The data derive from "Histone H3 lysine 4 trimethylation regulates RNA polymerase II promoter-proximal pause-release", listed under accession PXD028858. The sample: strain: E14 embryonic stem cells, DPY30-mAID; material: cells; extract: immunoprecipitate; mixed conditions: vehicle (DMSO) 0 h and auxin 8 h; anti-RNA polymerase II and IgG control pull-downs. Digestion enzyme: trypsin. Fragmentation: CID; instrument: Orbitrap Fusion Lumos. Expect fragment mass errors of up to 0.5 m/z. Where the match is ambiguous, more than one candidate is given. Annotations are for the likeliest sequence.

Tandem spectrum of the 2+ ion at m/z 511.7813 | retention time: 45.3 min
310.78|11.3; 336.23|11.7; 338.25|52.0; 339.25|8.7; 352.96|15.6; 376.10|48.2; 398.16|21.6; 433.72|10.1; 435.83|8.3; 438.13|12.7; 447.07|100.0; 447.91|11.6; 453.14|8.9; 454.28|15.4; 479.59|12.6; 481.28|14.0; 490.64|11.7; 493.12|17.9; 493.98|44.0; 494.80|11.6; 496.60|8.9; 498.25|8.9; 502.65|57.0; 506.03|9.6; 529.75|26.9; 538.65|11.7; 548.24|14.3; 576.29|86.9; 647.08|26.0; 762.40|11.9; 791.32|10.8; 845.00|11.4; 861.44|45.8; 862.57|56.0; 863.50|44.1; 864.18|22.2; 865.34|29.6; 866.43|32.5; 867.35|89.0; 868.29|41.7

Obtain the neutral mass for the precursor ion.
Evaluating 2 × (m/z − 1.00728) gives 1021.548 Da.

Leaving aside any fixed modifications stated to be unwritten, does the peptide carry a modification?
Yes. What should be reported: a TMTpro tag on the N-terminus.

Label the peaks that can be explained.
ion	m/z
b1+	376.10
y4+ or b2+	447.07
prec-H2O++	502.65
a3+	548.24
y5+ or b3+	576.29
y6+	647.08
b5+	791.32

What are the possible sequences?
[+304.2071]-AAESQGR
Confidence: high, 85%

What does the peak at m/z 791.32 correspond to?
The identity of the m/z 791.32 peak is b5+: the first 5 residues (AAESQ), charge 1+.

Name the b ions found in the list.
b1 and b5.

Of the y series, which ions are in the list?
y6.

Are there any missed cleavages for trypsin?
No, none.